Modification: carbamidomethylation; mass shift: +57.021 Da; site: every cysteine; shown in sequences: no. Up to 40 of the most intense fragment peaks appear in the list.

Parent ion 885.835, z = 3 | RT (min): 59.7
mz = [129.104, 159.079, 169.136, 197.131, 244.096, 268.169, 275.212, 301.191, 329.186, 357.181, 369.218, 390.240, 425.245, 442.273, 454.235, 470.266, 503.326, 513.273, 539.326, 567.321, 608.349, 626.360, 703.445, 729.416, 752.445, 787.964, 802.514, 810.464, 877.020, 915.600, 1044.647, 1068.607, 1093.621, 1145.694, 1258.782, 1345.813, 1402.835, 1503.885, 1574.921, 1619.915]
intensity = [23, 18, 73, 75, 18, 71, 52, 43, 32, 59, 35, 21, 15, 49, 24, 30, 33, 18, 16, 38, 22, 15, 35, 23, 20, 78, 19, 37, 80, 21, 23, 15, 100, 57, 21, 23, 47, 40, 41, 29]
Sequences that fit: {"IGN(deam)ALPLENIPVGTVIHNIEMKPGK": "55%", "other": "45%"}
Observed mass: 2654.483 Da
Fragment ions:
| m/z | ion |
|---|---|
| 301.191 | y3 |
| 1619.915 | y15 |
| 810.464 | y15 2+ |
| 1093.621 | y20 2+ |
| 357.181 | b4 |
| 470.266 | b5 |
| 567.321 | b6 |
| 129.104 | y1-H2O |
| 329.186 | a4 |
| 442.273 | a5 |
| 539.326 | a6 |
| 244.096 | GN(deam)A internal |
| 454.235 | PLEN internal |

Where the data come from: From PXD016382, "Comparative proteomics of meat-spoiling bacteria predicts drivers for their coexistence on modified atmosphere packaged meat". Sample conditions: material: bacterial cells; medium: meat simulation medium; time: exponential growth phase. Digested with trypsin. Mass spectrometer: Q Exactive HF-X. Fragmentation method: HCD.